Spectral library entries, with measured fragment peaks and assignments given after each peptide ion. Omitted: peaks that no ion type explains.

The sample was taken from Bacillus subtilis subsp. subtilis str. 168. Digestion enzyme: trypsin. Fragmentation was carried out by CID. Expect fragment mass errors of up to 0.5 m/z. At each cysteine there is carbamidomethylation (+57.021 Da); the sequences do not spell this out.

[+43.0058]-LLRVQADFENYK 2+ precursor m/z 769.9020
310.21 94 y2
407.27 49 y3-17
424.20 178 y3
426.36 40 b3
525.36 55 b4
553.33 53 y4
653.42 217 b5
654.44 74 b5 13C
696.93 226 b11^2
700.33 744 y5
701.30 289 y5 13C
724.53 168 b6
725.48 69 b6 13C
815.47 74 y6
822.48 80 b7-17
839.51 999 b7
840.52 356 b7 13C
986.60 155 b8
987.53 52 b8 13C
1014.47 48 y8
1113.66 76 y9
1115.61 367 b9
1116.59 218 b9 13C
1212.64 96 b10-17
1213.67 56 b10-17 13C
1229.69 353 b10
1230.66 207 b10 13C
1392.70 188 b11
1393.73 131 b11 13C
How sure: 0.85